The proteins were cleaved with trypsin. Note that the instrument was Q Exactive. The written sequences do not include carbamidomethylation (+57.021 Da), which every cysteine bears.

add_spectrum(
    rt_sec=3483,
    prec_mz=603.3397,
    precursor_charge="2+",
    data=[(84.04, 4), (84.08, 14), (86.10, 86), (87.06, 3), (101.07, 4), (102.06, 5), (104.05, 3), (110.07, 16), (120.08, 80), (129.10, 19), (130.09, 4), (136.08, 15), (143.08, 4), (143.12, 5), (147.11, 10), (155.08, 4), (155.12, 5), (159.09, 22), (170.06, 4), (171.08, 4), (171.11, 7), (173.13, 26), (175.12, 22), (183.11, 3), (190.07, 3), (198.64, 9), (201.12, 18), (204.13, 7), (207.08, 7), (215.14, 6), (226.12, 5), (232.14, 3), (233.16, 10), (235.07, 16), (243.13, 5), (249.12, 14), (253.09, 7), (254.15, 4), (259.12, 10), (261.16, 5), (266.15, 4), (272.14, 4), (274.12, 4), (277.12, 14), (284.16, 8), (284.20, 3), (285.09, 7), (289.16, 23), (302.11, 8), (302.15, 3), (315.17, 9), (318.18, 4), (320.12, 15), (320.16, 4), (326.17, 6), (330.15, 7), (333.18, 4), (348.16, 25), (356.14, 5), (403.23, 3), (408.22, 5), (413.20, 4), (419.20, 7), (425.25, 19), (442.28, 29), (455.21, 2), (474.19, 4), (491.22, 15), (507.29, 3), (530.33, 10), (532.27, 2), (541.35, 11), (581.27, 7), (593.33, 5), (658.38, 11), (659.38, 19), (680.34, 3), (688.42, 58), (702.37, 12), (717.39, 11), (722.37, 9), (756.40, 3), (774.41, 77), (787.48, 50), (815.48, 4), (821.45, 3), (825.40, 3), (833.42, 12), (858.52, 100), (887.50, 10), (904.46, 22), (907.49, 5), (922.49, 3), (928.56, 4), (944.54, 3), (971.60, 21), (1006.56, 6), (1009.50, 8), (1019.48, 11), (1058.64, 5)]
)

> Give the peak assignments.
86.10 (imm. L/I), 104.05 (imm. M), 120.08 (imm. F), 143.12 (int AV-CO), 155.08 (int PG), 171.08 (b2-CH4SO), 171.11 (int AV), 173.13 (int SI-CO), 175.12 (y1), 183.11 (int SI-H2O), 201.12 (int SI), 207.08 (a2), 235.07 (b2), 254.15 (int VPG), 284.16 (b3-CH4SO), 284.20 (int IAV), 318.18 (int AVF), 320.16 (a3), 330.15 (b3-H2O), 348.16 (b3), 419.20 (b4), 425.25 (y4-NH3), 442.28 (y4), 541.35 (y5), 688.42 (y6), 787.48 (y7), 858.52 (y8), 971.60 (y9), 1058.64 (y10)

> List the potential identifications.
1) M[+15.9949]SIAVFVPGIR | confident
Likely also present: WDAMGDELLR (2+), giving 302.11 (b2), 530.33 (y4), 702.37 (y6), 833.42 (y7), 904.46 (y8), 1019.48 (y9)